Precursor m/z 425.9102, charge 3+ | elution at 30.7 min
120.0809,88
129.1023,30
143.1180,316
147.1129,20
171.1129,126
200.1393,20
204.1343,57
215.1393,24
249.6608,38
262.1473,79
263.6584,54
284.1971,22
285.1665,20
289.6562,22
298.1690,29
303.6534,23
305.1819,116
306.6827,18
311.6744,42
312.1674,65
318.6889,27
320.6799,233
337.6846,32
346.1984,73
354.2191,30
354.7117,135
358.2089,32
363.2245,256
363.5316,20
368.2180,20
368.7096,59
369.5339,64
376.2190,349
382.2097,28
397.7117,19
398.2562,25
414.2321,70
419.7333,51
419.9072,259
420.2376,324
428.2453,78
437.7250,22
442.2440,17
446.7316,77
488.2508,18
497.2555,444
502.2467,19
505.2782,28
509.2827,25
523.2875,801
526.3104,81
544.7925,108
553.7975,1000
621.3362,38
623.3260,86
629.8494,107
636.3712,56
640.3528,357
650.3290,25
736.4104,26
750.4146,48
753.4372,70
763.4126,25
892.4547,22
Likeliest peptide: QRLQNIFATGK (99%)
Calculated mass: 1274.7095 Da; Precursor mass error: -0.6 ppm; Share of listed intensity explained: 50%; Observed mass: 1274.709 Da; Residues the ladder does not order: Q1-R2, L3-Q4
Matched peaks:
- y1, 147.1129
- y2, 204.1343
- y3, 305.1819
- y4, 376.2190
- y5, 523.2875
- y5²⁺, 262.1473
- y6, 636.3712
- y6²⁺, 318.6889
- y7, 750.4146
- b2, 285.1665
- b4, 526.3104
- b4²⁺, 263.6584
- b5, 640.3528
- b5²⁺, 320.6799
- b6, 753.4372
- y1-H2O, 129.1023
- y4-H2O, 358.2089
- y5-H2O, 505.2782
- b4-NH3, 509.2827
- b5-NH3, 623.3260
- b5-H2O²⁺, 311.6744
- b5-NH3²⁺, 312.1674
- b6-NH3, 736.4104
- b6-H2O²⁺, 368.2180
- b6-NH3²⁺, 368.7096
- b7-NH3²⁺, 442.2440
- precursor-H2O³⁺, 419.9072
- precursor-NH3³⁺, 420.2376
- immonium F, 120.0809

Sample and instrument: Experimental condition: run type: standard. Fragment ions were generated by HCD. Source: synthetic peptides.